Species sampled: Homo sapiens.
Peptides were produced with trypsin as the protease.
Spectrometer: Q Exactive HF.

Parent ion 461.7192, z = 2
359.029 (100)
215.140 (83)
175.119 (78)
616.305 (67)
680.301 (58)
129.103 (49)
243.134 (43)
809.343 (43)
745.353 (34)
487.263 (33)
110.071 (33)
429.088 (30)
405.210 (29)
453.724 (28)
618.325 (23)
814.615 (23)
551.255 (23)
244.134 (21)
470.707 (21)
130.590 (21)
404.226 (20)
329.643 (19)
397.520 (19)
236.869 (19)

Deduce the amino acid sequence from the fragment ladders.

Neutral precursor mass: 921.424 Da, from m/z 461.7192 at charge 2+.

y ions: C-terminus first, starting mass water plus a proton (19.018):
y1 175.119: +156.101 = R
y3 404.226: +229.107 = tentatively Q + T, order unknown
y4 551.255: +147.029 = M(+15.99)
y5 680.301: +129.046 = E
y6 809.343: +129.042 = E
From the final y ion to the whole peptide (MH+): 113.09 = L/I

These singly charged ions give only part of the sequence: LEEM(ox)[229.107]R. L is written for L/I.

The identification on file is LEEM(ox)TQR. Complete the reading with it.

229.107 Da is TQ, whose residues add up to 229.106.
Whole peptide: calculated 921.423 Da, measured 921.424.

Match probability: 0.99
Peaks accounted for:
175.119,y1+
215.140,a2+
243.134,b2+
404.226,y3+
487.263,y4-CH4SO+
551.255,y4+
616.305,y5-CH4SO+
680.301,y5+
809.343,y6+